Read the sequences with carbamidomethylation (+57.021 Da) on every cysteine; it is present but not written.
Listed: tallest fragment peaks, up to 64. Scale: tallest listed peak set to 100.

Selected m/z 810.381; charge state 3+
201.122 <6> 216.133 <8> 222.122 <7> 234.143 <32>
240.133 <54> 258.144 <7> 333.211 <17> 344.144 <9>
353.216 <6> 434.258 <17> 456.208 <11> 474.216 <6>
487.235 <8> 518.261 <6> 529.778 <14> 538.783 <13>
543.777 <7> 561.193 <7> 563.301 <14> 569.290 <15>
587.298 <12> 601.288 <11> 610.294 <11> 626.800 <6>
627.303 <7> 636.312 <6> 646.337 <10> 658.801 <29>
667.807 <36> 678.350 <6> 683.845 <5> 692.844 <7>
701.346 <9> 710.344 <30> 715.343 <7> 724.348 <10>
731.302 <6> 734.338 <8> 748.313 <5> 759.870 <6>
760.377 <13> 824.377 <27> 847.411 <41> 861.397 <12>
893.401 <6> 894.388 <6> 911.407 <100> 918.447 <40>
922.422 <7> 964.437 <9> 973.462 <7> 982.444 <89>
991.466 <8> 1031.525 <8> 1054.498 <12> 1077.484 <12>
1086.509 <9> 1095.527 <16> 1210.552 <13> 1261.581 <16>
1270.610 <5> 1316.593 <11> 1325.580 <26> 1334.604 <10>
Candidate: EKSELKM[Oxidation]EIDDLASNM[Oxidation]ETVSK
Reliability: firm
Modifications: oxidation on M7 and oxidation on M16
Theoretical neutral mass: 2428.1349 Da
Species: Mus musculus
Order not fixed by the main ion series: E1-K2, S3-E4, K6-E8, N15-M16, S20-K21
Fragment ions:
201.122,internal-TV
216.133,y2-H2O
234.143,y2
240.133,b2-H2O
258.144,b2
333.211,y3
344.144,internal-IDD
434.258,y4
456.208,y8++
474.216,b4
487.235,b8-H2O++
518.261,internal-ELKM[Oxidation]
543.777,b9-H2O++
563.301,y5
569.290,b5-H2O
587.298,b5
601.288,b10-H2O++
610.294,b10++
646.337,y6-CH4SO
658.801,b11-H2O++
667.807,b11++
715.343,b12-H2O++
724.348,b12++
759.870,b13++
760.377,y7-CH4SO
824.377,y7
847.411,y8-CH4SO
893.401,y8-H2O
894.388,y8-NH3
911.407,y8
918.447,y9-CH4SO
964.437,y9-H2O
973.462,b8-H2O
982.444,y9
991.466,b8
1031.525,y10-CH4SO
1054.498,y19-CH4SO++
1086.509,y19++
1095.527,y10
1210.552,y11
1261.581,y12-CH4SO
1270.610,b11-CH4SO
1316.593,b11-H2O
1325.580,y12
1334.604,b11

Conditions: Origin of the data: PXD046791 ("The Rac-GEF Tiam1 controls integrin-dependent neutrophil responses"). The origin of the sample is Mus musculus. The study asks how the Rac-GEF Tiam1 controls neutrophil adhesion, migration and effector responses. Proteins binding nucleotide-free GST-Rac1-G15A were pulled down from fMLP-stimulated wild type and Tiam1 knockout mouse neutrophils and identified by mass spectrometry. The sample: material: neutrophils; treatment: fMLP; bait GST-Rac1-G15A; extract: GST-Rac1-G15A pull-down, high-pH reversed-phase fractions. Protease used: trypsin. Instrument: Orbitrap Fusion Lumos, HCD.